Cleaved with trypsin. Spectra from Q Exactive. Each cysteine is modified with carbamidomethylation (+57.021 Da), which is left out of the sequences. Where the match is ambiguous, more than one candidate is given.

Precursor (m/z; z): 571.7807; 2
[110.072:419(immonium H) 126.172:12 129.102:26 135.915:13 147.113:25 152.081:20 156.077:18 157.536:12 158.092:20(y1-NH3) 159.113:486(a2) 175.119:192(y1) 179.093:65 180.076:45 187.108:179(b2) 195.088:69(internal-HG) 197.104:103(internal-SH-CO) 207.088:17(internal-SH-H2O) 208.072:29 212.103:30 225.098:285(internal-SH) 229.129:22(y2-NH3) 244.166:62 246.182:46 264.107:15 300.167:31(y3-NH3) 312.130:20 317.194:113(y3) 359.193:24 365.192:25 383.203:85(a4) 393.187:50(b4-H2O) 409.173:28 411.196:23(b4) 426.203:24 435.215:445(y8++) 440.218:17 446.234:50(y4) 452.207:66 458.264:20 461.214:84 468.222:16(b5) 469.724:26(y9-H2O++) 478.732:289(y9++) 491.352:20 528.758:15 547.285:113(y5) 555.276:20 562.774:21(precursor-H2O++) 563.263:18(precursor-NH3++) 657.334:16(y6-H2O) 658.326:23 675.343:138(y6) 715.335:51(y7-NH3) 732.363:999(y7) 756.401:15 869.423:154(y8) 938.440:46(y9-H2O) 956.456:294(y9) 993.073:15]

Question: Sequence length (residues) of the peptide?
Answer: Length: 11 residues.

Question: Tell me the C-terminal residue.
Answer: The residue is arginine (R).

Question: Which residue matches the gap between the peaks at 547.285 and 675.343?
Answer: gap=128.058; residue=glutamine (Q); residue mass=128.059

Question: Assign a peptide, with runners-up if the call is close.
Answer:
- SVSHGQTEAAR - confident, 99%

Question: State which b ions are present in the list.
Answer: b2, b4 and b5.

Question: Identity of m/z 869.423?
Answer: m/z 869.423 represents y8, namely the last 8 residues (HGQTEAAR), charge 1+.